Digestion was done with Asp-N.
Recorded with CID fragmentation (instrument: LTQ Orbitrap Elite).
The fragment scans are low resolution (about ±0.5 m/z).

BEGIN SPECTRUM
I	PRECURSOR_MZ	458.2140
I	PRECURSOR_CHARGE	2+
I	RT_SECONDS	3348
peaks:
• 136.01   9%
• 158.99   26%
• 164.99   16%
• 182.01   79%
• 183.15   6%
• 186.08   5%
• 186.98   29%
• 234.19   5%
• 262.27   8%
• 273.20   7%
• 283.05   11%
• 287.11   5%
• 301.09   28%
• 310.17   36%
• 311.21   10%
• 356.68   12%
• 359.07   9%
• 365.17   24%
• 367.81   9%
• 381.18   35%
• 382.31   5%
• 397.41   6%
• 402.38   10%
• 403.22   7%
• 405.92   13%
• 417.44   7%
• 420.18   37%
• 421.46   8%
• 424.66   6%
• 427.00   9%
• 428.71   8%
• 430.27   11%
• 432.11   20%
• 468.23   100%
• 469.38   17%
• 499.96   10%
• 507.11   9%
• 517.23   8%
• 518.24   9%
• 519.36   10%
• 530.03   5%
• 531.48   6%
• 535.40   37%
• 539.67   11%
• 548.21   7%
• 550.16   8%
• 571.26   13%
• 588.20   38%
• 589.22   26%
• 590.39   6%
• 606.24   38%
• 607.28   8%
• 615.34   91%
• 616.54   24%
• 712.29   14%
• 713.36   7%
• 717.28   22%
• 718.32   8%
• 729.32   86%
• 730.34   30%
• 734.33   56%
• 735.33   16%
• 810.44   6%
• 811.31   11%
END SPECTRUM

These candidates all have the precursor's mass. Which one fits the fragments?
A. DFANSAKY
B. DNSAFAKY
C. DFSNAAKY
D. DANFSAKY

The peptide is DANFSAKY (D).

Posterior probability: 99%
Identified fragments: y1 at 182.01; y2 at 310.17; y3 at 381.18; y4 at 468.23; y5 at 615.34; y6 at 729.32; y6²⁺ at 365.17; b2 at 186.98; b3 at 301.09; b6 at 606.24; b7 at 734.33; b7²⁺ at 367.81; y6-NH3 at 712.29; b3-H2O at 283.05; b5-H2O at 517.23; b5-NH3 at 518.24; b6-H2O at 588.20; b7-NH3 at 717.28; a2 at 158.99; a3 at 273.20; imm(Y) at 136.01; y3 M+1 at 382.31; y4 M+1 at 469.38; b6 M+1 at 607.28; y6-NH3 M+1 at 713.36; b7-NH3 M+1 at 718.32; y6 M+1 at 730.34; b7 M+1 at 735.33